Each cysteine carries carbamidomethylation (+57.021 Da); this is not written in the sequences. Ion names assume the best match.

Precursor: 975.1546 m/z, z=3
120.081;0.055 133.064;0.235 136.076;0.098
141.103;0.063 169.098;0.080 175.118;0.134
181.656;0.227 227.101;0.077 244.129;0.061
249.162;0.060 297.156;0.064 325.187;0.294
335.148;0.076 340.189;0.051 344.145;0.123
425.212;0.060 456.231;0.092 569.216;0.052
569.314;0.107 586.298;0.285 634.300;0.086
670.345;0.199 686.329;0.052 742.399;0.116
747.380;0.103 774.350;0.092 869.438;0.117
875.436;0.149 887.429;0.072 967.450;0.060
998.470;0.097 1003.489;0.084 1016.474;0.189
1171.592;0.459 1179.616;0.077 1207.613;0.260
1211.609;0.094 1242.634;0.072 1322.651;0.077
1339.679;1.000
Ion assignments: 141.10 int. PA-CO, 169.10 int. PA, 175.12 y_1, 227.10 int. EP, 297.16 int. PAQ, 325.19 int. PVQ, 335.15 y_2, 340.19 int. LEP, 344.15 b_3, 425.21 int. PAQGA, 569.31 int. PVQML, 586.30 y_11²⁺, 634.30 y_5, 670.35 y_13²⁺, 747.38 y_6, 774.35 b_7, 869.44 b_8-H2O, 875.44 y_8, 887.43 b_8, 998.47 b_9-H2O, 1003.49 y_9, 1016.47 b_9, 1171.59 y_11, 1242.63 y_12, 1322.65 b_12-H2O, 1339.68 y_13
Proposed peptide: LDDVTETLEPVQMLPAPAQGALAVECR
Probability correct: 0.99
Mods: only the fixed ones; Elemental formula: C125H207N33O43S2; Precursor error: -1.6 ppm; Bond coverage: 13 of 26; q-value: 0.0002; Protein's organism: Mycobacterium tuberculosis; Residues the ladder does not order: L1-D3, V4-T7, P10-L14, P17-A18, G20-A21, A23-E25

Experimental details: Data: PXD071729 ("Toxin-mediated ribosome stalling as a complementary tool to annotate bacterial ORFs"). Derived from Mycobacterium tuberculosis H37Rv. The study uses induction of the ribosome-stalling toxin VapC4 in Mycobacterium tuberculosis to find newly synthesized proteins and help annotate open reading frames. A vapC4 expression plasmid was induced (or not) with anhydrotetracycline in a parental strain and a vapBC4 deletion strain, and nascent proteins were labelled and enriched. The sample was digested using trypsin. The peptides were measured on Orbitrap Eclipse.